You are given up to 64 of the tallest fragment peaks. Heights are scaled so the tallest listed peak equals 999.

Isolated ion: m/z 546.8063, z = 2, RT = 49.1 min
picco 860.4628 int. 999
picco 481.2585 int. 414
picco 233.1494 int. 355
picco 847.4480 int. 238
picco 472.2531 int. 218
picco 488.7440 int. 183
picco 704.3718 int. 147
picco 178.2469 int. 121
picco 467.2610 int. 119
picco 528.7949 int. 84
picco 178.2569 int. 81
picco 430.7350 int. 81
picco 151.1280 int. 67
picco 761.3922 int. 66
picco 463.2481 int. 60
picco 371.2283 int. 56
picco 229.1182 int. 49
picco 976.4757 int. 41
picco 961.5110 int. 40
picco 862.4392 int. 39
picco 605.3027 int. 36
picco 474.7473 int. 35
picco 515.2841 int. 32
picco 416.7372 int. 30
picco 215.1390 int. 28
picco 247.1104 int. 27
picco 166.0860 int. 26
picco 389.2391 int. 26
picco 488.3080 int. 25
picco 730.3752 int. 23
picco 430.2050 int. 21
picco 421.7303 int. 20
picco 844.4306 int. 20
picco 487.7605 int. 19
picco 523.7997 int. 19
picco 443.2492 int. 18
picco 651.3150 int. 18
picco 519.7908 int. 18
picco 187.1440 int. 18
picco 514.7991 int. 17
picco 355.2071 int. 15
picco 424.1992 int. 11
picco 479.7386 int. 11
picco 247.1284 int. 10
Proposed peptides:
1) TPRSYVGVTL: 99%
Modifications: none
Chemical formula: C49H81N13O15
Cleavages seen: 6 of 9
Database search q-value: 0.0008
Protein's organism: Homo sapiens
Measured neutral mass: 1091.598 Da
Peak labels:
215.1390 → y2-H2O
233.1494 → y2
355.2071 → b3
371.2283 → y4-H2O
389.2391 → y4
421.7303 → b8-H2O++
430.7350 → b8++
472.2531 → b9-H2O++
481.2585 → b9++
488.3080 → y5
605.3027 → b5
704.3718 → b6
761.3922 → b7
860.4628 → b8
961.5110 → b9

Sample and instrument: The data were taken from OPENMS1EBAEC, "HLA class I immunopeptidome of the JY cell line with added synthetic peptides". Origin (species): Homo sapiens. Sample conditions: strain: JY cell line. Note that the peptides were measured with no protease digestion. Fragmentation | CID.